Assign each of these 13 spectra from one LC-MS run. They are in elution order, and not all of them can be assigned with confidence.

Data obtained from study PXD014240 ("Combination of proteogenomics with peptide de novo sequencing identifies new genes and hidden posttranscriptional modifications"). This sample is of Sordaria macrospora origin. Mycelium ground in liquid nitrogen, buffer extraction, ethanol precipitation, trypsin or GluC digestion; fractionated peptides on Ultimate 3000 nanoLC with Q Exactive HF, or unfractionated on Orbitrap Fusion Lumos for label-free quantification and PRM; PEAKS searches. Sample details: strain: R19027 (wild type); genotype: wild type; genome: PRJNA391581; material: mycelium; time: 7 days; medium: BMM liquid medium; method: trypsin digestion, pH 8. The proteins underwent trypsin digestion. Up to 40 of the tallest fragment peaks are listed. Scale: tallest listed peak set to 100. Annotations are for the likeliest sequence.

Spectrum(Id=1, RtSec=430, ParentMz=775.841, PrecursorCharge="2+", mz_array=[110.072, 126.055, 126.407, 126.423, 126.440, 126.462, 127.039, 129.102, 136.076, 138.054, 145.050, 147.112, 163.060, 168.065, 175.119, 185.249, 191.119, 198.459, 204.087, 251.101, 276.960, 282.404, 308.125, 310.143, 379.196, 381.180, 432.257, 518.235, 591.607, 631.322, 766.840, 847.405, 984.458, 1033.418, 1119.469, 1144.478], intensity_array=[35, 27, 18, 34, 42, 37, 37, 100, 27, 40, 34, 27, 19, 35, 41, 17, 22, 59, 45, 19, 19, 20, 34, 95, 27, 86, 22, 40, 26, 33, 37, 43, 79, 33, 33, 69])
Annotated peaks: {"y1": 147.112, "y2": 310.143, "y3": 381.180, "y4": 518.235, "y5": 631.322, "y7": 847.405, "y8": 984.458, "y9": 1144.478, "b2": 251.101, "b3": 308.125, "y1-H2O": 129.102, "precursor-H2O²⁺": 766.840, "immonium H": 110.072, "immonium Y": 136.076}
Proposed peptide: YSGVC(+57.02)HTDLHAM(+31.99)K
Match confidence: high
Modified residues: carbamidomethylation on C5 and dioxidation on M12
Calculated monoisotopic mass: 1549.6653 Da
Intensity explained: 51%
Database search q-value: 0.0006
From protein: alcohol dehydrogenase (SMACR_02442, A0A8S8ZTK0)
Residues: 43-55
Organism: Sordaria macrospora
Observed mass: 1549.667 Da

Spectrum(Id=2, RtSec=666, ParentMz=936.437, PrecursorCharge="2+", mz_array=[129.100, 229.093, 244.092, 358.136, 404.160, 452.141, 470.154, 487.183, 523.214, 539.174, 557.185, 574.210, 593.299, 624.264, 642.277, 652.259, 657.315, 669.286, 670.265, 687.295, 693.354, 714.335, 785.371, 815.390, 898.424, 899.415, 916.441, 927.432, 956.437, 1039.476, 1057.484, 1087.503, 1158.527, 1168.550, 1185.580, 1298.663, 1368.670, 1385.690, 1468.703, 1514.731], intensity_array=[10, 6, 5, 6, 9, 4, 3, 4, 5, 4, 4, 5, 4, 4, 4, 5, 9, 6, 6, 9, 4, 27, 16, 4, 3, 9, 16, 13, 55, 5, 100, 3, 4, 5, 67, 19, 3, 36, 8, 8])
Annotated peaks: {"y4": 404.160, "y6": 657.315, "y7": 714.335, "y8": 785.371, "y9": 899.415, "y10": 956.437, "y11": 1057.484, "y12": 1185.580, "y12²⁺": 593.299, "y13": 1298.663, "y14": 1385.690, "y14²⁺": 693.354, "y15": 1514.731, "b3": 229.093, "b4": 358.136, "b5": 487.183, "b6": 574.210, "b7": 687.295, "b8": 815.390, "b9": 916.441, "b11": 1087.503, "b15": 1468.703, "y11-H2O": 1039.476, "y12-NH3": 1168.550, "y14-NH3": 1368.670, "b5-NH3": 470.154, "b6-NH3": 557.185, "b7-H2O": 669.286, "b7-NH3": 670.265, "b9-H2O": 898.424, "precursor-H2O²⁺": 927.432, "int. NE": 244.092}
Proposed peptide: GGNEESLKTGNAGPRPAC(+57.02)G
Match confidence: very high
Modified residues: carbamidomethylation on C18
Calculated monoisotopic mass: 1870.8592 Da
Intensity explained: 92%
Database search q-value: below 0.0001
From protein: Superoxide dismutase [Cu-Zn] (SMACR_05035, A0A8S9A5J0)
Residues: 130-148
Organism: Sordaria macrospora
Observed mass: 1870.859 Da
Cleavage: one end was not made by the enzyme

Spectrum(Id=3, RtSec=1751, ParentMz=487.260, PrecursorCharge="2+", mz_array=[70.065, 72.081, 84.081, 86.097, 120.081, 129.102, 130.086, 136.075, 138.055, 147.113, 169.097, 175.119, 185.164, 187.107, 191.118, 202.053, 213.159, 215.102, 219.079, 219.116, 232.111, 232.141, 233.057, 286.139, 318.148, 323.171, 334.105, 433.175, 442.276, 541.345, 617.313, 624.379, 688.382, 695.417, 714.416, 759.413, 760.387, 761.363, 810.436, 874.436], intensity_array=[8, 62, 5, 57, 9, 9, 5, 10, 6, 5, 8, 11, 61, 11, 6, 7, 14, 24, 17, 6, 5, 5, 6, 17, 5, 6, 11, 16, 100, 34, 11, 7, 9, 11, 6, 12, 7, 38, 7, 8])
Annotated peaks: {"y1": 175.119, "y2": 232.141, "y4": 442.276, "y5": 541.345, "y6": 688.382, "y7": 759.413, "y8": 874.436, "b2": 215.102, "b3": 286.139, "b4": 433.175, "y6-CH4SO": 624.379, "y7-CH4SO": 695.417, "a2": 187.107, "int. AM(+15.99)": 219.079, "int. AM(+15.99)V": 318.148, "int. DAM(+15.99)": 334.105, "immonium P": 70.065, "immonium V": 72.081, "immonium L/I": 86.097}
Proposed peptide: VDAM(+15.99)VPIGR
Match confidence: very high
Modified residues: oxidation on M4
Calculated monoisotopic mass: 972.5063 Da
Intensity explained: 64%
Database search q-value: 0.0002
From protein: ATP synthase subunit alpha (SMACR_05959, A0A8S8ZW40)
Residues: 194-202
Organism: Sordaria macrospora
Observed mass: 972.505 Da
Cleavage: one end was not made by the enzyme

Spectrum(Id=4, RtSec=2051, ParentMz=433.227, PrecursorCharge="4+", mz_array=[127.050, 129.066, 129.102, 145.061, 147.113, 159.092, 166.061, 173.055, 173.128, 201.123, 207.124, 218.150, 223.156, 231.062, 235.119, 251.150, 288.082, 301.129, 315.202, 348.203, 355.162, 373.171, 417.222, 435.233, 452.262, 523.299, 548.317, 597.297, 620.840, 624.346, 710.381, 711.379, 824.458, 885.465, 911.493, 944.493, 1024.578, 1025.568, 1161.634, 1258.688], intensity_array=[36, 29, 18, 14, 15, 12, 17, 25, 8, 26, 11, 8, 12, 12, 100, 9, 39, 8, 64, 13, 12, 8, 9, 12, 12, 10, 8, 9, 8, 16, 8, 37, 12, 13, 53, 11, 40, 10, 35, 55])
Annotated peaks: {"y1": 147.113, "y2": 218.150, "y3": 315.202, "y4": 452.262, "y5": 523.299, "y6": 624.346, "y7": 711.379, "y8": 824.458, "y9": 911.493, "y10": 1024.578, "y11": 1161.634, "y12": 1258.688, "b2": 129.066, "y1-H2O": 129.102, "y2-NH3": 201.123, "y4-NH3": 435.233, "y12-H2O²⁺": 620.840, "int. GD-CO": 145.061, "int. GD": 173.055, "int. PH-CO": 207.124, "int. HI-CO": 223.156, "int. DN(+0.98)": 231.062, "int. PH": 235.119, "int. HI": 251.150, "int. GDN(+0.98)": 288.082, "int. IPH": 348.203, "int. PHISL": 548.317}
Proposed peptide: AGDN(+0.98)IPHISLSTAHPAK
Match confidence: high
Modified residues: deamidation on N4
Calculated monoisotopic mass: 1728.8795 Da
Intensity explained: 81%
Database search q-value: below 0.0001
From protein: Threonine synthase (SMACR_08873, A0A8S8ZFR0)
Residues: 473-489
Organism: Sordaria macrospora
Observed mass: 1728.879 Da

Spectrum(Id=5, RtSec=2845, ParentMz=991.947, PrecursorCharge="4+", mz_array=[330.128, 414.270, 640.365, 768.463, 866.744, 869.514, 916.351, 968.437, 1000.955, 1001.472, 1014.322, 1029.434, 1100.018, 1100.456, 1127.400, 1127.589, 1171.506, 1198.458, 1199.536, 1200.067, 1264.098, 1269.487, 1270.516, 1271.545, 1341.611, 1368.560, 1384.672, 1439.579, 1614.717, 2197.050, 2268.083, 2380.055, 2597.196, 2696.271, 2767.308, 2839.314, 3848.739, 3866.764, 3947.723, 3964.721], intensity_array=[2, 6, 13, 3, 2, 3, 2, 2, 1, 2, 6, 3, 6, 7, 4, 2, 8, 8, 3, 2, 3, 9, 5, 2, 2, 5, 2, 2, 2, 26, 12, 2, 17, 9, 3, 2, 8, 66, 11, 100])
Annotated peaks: {"y4": 414.270, "y6": 640.365, "y7": 768.463, "y8": 869.514, "y10": 1127.589, "y14": 1614.717, "y17²⁺": 1000.955, "y19": 2197.050, "y20": 2268.083, "y23": 2597.196, "y24": 2696.271, "y25": 2767.308, "b8": 1014.322, "b9": 1127.400, "b10": 1198.458, "b11": 1269.487, "b12": 1368.560, "b13": 1439.579, "b8-H3PO4": 916.351, "b9-H3PO4": 1029.434, "b10-H3PO4": 1100.456, "b11-H3PO4": 1171.506, "b13-H3PO4": 1341.611, "int. AEE": 330.128}
Proposed peptide: KEES(+79.97)DTEDIAAVAEEAPVKEENDEEEETKPEPVAK
Match confidence: low
Other candidates: KEESDT(+79.97)EDIAAVAEEAPVKEENDEEEETKPEPVAK, very low
From protein: PARP-type domain-containing protein (SMACR_01311, A0A8S8ZZS9)
Residues: 228-262
Organism: Sordaria macrospora
Observed mass: 3963.759 Da

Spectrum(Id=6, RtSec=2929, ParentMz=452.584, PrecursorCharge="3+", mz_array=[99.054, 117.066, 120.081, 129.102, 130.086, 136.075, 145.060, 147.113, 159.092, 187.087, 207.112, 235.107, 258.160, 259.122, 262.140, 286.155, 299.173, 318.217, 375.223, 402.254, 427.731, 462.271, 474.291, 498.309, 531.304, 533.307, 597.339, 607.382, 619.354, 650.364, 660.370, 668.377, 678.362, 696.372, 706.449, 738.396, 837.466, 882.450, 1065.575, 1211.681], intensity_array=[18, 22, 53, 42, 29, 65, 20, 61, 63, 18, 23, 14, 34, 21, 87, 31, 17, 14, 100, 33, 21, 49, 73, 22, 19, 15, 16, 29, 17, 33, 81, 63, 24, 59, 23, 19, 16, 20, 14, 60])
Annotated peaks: {"y1": 147.113, "y2": 262.140, "y3": 375.223, "y4": 474.291, "y5": 660.370, "y9": 1211.681, "b2": 145.060, "b4": 462.271, "b6": 696.372, "b7": 882.450, "y1-H2O": 129.102, "y1-NH3": 130.086, "y9-H2O²⁺": 597.339, "b6-H2O": 678.362, "a2": 117.066, "a6": 668.377, "int. SF-CO": 207.112, "int. SF": 235.107, "int. WV-CO": 258.160, "int. WV": 286.155, "int. FK(+42.05)": 318.217, "immonium F": 120.081, "immonium Y": 136.075, "immonium W": 159.092}
Proposed peptide: GSFK(+42.05)YAWVLDK
Match confidence: high
Modified residues: trimethylation on K4
Calculated monoisotopic mass: 1354.7285 Da
Intensity explained: 77%
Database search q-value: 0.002
Observed mass: 1354.730 Da

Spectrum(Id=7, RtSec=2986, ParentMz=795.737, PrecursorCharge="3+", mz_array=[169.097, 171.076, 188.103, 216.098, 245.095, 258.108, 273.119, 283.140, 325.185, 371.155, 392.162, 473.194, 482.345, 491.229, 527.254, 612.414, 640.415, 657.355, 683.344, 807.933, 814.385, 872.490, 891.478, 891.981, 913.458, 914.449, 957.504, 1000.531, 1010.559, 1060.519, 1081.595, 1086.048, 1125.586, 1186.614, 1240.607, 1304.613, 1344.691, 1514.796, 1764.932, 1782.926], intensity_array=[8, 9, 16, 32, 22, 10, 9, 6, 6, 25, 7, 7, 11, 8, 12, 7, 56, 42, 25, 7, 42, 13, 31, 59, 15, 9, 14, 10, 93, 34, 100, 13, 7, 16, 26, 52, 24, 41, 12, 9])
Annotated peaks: {"y6": 657.355, "y8": 872.490, "y9": 1000.531, "y10": 1186.614, "y12": 1344.691, "y14": 1514.796, "y17²⁺": 891.478, "b2": 216.098, "b3": 273.119, "b5": 473.194, "b18²⁺": 913.458, "y17-NH3": 1764.932, "a2": 188.103, "int. GAE": 258.108, "int. PGQ": 283.140, "int. PAVG": 325.185, "y17²⁺ M+1": 891.981}
Proposed peptide: NTGAEMPAVGLGTWQSKPGQVEK
Match confidence: very high
Modified residues: none
Calculated monoisotopic mass: 2384.1794 Da
Intensity explained: 37%
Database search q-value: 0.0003
From protein: NADP-dependent oxidoreductase domain-containing protein (SMACR_01090, A0A8S8ZGU4)
Residues: 38-60
Organism: Sordaria macrospora
Observed mass: 2384.189 Da
Cleavage: one end was not made by the enzyme

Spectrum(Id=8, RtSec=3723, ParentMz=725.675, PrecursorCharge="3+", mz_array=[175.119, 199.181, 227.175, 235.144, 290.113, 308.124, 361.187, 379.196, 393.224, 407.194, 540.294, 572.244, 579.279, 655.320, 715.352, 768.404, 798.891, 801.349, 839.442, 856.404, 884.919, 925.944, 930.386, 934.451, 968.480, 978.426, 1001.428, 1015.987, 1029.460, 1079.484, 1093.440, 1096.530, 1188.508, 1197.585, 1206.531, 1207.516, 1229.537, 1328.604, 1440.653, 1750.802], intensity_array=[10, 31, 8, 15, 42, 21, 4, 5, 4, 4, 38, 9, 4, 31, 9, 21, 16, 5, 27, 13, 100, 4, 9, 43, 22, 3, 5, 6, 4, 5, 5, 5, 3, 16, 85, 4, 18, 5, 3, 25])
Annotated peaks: {"y1": 175.119, "y3": 393.224, "y4": 540.294, "y5": 655.320, "y6": 768.404, "y7": 839.442, "y8": 968.480, "y9": 1096.530, "y10": 1197.585, "y13²⁺": 798.891, "y14²⁺": 856.404, "y15²⁺": 884.919, "y16²⁺": 934.451, "y17²⁺": 1015.987, "b3": 308.124, "b4": 407.194, "b9": 978.426, "b10": 1079.484, "y15-H2O": 1750.802, "y16-NH3²⁺": 925.944, "b3-H2O": 290.113, "a4": 379.196}
Proposed peptide: GSYVGN(+0.98)RQDTQEAIDFFAR
Match confidence: very high
Modified residues: deamidation on N6
Calculated monoisotopic mass: 2174.0029 Da
Intensity explained: 67%
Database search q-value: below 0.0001
From protein: alcohol dehydrogenase (SMACR_02442, A0A8S8ZTK0)
Residues: 298-316
Organism: Sordaria macrospora
Observed mass: 2174.003 Da

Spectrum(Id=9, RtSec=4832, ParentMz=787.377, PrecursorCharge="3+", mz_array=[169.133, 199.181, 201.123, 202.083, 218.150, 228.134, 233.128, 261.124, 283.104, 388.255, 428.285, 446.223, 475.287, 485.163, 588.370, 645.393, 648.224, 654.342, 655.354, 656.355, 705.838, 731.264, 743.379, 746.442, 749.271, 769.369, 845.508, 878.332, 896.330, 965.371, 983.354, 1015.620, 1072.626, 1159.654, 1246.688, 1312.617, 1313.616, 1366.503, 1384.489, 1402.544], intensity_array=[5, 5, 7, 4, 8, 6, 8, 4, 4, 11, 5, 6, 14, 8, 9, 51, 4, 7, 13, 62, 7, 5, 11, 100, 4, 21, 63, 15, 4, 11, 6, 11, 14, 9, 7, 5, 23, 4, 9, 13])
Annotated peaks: {"y2": 218.150, "y4": 388.255, "y5": 475.287, "y6": 588.370, "y7": 645.393, "y8": 746.442, "y9": 845.508, "y11": 1015.620, "y12": 1072.626, "y13": 1159.654, "y14": 1246.688, "b5": 485.163, "b6": 648.224, "b7": 749.271, "b8": 896.330, "y2-NH3": 201.123, "b7-H2O": 731.264, "b8-H2O": 878.332, "b9-H2O": 965.371, "b14-H2O": 1384.489, "int. SGG": 202.083, "int. GGL": 228.134, "int. D(-18.01)GQ": 283.104}
Proposed peptide: SDD(-18.01)GQYTFSMSSGGLVTGLSGLAK
Match confidence: low
Other candidates: SD(-18.01)DGQYTFSMSSGGLVTGLSGLAK, low; S(-18.01)DDGQYTFSMSSGGLVTGLSGLAK, very low
From protein: Trehalose-6-phosphate synthase (SMACR_06043, A0A8S8ZHB7)
Residues: 29-52
Organism: Sordaria macrospora
Observed mass: 2359.109 Da

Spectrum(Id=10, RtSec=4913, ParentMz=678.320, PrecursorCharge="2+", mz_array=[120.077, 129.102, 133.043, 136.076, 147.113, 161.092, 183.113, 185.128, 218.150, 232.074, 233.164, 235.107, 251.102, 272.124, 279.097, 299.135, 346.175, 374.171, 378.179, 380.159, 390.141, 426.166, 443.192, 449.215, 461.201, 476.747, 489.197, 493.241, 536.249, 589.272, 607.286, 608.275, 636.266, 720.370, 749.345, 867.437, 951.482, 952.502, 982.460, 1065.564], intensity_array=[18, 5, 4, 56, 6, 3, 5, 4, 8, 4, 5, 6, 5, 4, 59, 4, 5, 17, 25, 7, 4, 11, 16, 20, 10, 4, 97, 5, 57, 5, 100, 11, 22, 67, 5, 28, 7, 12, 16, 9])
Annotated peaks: {"y1": 147.113, "y2": 218.150, "y3": 378.179, "y4": 449.215, "y5": 536.249, "y6": 607.286, "y7": 720.370, "y8": 867.437, "y9": 982.460, "b3": 374.171, "b4": 489.197, "b5": 636.266, "b6": 749.345, "y1-H2O": 129.102, "y6-H2O": 589.272, "a2": 183.113, "a3": 346.175, "a4": 461.201, "a5": 608.275, "int. LA": 185.128, "int. AC(+57.02)": 232.074, "int. YD-CO": 251.102, "int. YD": 279.097, "int. ASAC(+57.02)": 390.141, "int. YDF": 426.166, "immonium C(cam)": 133.043, "immonium Y": 136.076}
Proposed peptide: (-18.01)-EVYDFLASAC(+57.02)AK
Match confidence: moderate
Observed mass: 1354.625 Da

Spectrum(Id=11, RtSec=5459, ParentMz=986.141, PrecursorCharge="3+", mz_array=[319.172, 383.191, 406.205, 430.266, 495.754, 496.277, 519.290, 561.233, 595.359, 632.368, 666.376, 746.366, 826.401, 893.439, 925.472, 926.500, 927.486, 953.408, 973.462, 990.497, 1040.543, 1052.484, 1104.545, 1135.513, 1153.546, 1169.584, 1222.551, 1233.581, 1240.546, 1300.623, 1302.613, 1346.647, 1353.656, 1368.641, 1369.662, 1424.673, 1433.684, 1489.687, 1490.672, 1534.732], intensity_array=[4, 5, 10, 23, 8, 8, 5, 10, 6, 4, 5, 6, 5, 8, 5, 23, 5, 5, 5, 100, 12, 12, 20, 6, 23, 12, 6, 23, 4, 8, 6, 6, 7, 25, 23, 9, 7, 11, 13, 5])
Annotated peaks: {"y4": 430.266, "y7": 746.366, "y8": 893.439, "y9": 990.497, "y9²⁺": 495.754, "y10": 1153.546, "y11": 1300.623, "b5": 496.277, "b7": 666.376, "b8": 826.401, "b9": 925.472, "b15": 1368.641, "y9-NH3": 973.462, "int. PDAV": 383.191, "int. PFSND": 561.233}
Proposed peptide: LPDAVVAC(+57.02)VGGGSNAVGMFYPFSNDPSVK at M+1
Match confidence: high
Modified residues: carbamidomethylation on C8
Calculated monoisotopic mass: 2954.3943 Da
Intensity explained: 50%
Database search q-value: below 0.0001
From protein: Tryptophan synthase (SMACR_08139, A0A8S8ZDN7)
Residues: 528-556
Organism: Sordaria macrospora
Observed mass: 2955.401 Da (M+1 peak)

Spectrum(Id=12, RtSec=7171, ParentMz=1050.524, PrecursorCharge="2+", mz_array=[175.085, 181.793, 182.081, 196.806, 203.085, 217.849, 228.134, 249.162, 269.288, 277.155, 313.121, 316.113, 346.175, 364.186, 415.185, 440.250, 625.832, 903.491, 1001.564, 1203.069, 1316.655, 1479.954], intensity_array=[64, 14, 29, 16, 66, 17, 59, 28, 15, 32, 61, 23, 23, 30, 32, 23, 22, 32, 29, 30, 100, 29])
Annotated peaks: {"y1": 182.081, "y2": 313.121, "b2": 277.155, "b3": 364.186, "b10": 1001.564, "b3-H2O": 346.175, "a2": 249.162, "int. AM": 203.085, "int. GVA": 228.134, "int. AED": 316.113, "int. VAED": 415.185}
Proposed peptide: IYSVSGPVVVAEDMIGVAMY
Match confidence: high
Modified residues: none
Calculated monoisotopic mass: 2099.0319 Da
Intensity explained: 53%
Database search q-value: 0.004
From protein: V-type proton ATPase catalytic subunit A (SMACR_07533, A0A8S8ZUJ3)
Residues: 241-260
Organism: Sordaria macrospora
Observed mass: 2099.033 Da
Cleavage: one end was not made by the enzyme

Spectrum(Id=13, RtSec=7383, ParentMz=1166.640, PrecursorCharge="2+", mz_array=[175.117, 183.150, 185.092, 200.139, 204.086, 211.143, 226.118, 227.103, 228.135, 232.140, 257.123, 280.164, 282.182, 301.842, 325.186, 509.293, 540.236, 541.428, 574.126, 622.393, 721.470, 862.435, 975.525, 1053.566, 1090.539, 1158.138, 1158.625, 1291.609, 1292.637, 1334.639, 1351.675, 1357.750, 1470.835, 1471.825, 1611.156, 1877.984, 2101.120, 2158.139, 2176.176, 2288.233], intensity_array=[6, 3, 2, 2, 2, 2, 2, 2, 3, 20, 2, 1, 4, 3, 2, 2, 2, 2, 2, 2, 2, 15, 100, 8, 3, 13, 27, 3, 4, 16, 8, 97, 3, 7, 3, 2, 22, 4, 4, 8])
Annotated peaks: {"y1": 175.117, "y2": 232.140, "y8": 862.435, "y9": 975.525, "y13": 1351.675, "b2": 228.135, "b3": 325.186, "b6": 622.393, "b7": 721.470, "b13": 1357.750, "b14": 1470.835, "b20": 2101.120, "b21": 2158.139, "y13-NH3": 1334.639, "y18-NH3": 1877.984, "a2": 200.139, "precursor-NH3²⁺": 1158.138, "int. LP-CO": 183.150, "int. LP": 211.143, "int. PIA": 282.182}
Proposed peptide: NLPIALVFLPAADIPTFVGEGR + a sodium ion in place of a proton (+21.982 Da) (site open)
Match confidence: low
Observed mass: 2331.265 Da